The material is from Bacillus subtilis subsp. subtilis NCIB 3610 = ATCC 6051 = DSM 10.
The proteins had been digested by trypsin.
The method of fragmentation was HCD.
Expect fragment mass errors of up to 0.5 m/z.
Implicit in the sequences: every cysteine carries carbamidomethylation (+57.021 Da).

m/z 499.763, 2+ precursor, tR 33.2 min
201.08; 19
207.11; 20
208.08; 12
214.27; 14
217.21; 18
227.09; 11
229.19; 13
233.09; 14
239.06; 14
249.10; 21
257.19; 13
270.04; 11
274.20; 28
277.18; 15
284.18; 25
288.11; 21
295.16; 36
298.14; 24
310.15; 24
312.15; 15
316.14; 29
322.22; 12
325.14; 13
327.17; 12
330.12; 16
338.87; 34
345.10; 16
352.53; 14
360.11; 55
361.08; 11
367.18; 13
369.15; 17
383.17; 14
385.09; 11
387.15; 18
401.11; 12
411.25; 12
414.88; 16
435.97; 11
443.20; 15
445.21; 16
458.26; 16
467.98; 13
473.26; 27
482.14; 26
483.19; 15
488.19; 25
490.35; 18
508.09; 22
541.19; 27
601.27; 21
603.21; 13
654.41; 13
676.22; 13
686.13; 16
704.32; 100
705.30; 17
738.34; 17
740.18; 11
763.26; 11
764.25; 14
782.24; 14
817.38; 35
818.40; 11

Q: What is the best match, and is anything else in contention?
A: {"TDKPVYLY": 0.95}

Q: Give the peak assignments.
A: {"y2": 295.16, "b3-H2O": 327.17, "b3": 345.10, "y3": 458.26, "b5": 541.19, "y5": 654.41, "b6": 704.32, "b6 M+1": 705.30, "b7": 817.38, "b7 M+1": 818.40}

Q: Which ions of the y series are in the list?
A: y2, y3 and y5.

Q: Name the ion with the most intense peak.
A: The peak at m/z 704.32 is b6: the first 6 residues (TDKPVY), charge 1+.

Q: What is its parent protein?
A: Uncharacterized protein YqhL (yqhL, P54510), residues 79 to 86.